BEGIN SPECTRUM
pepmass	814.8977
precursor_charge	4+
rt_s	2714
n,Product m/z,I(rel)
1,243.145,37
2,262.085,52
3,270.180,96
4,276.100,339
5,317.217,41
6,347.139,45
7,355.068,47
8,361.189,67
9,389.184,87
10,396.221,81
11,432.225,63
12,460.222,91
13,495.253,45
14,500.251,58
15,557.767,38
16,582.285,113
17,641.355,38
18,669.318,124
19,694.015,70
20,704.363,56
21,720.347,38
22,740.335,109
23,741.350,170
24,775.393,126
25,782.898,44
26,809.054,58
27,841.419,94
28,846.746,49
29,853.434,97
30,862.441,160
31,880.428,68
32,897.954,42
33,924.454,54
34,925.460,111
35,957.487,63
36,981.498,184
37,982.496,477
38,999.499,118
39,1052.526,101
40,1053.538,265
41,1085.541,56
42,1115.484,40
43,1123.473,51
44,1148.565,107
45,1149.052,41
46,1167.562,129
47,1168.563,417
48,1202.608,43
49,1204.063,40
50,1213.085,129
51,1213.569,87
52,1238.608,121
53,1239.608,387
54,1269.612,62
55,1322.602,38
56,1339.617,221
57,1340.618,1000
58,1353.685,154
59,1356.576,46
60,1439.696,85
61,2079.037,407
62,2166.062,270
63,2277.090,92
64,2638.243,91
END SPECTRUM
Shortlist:
- VVASNM[Oxidation]TLEESPSTINKVPEDHSASGGWVAK - confident, 99%
Elemental formula: C139H222N38O50S
Mass error: -3.1 ppm
Share of listed intensity explained: 34%
Bond coverage: 15 of 30
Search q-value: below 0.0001
Source protein: Glycine cleavage system H protein (SMACR_07976, A0A8S8ZPK6)
Protein positions: 110-140
Precursor neutral mass: 3255.562 Da
Order taken from the database: V1-A3, S4-M6, E10-S11, P12-T14, N16-K17, P19-E20, S23-A24, S25-W28, V29-K31
Annotation: 270.180 -> b3, 317.217 -> y3, 500.251 -> y10++, 557.767 -> y11++, 641.355 -> internal PSTINK, 694.015 -> y20+++, 704.363 -> y7, 720.347 -> y14++, 775.393 -> y15-H2O++, 809.054 -> y23+++, 841.419 -> y16++, 846.746 -> y24+++, 862.441 -> y9, 880.428 -> y25+++, 897.954 -> y17++, 981.498 -> y10-H2O, 999.499 -> y10, 1148.565 -> y22++, 1204.063 -> y23-H2O++, 1213.085 -> y23++, 1269.612 -> y24++, 1322.602 -> y13-H2O, 1340.618 -> y13, 1439.696 -> y14

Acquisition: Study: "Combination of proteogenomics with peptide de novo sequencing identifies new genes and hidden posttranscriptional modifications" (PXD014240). The sample under study is from Sordaria macrospora. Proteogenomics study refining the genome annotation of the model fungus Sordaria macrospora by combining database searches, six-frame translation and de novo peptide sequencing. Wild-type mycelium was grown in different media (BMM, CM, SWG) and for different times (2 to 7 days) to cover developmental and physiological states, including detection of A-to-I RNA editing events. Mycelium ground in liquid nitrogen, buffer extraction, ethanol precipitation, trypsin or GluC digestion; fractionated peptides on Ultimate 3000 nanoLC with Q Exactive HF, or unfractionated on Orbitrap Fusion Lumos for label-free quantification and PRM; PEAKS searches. Experimental condition: strain: R19027 (wild type); genotype: wild type; genome: PRJNA391581; material: mycelium; time: 7 days; medium: BMM liquid medium; method: trypsin digestion, pH 8. Protease used: trypsin.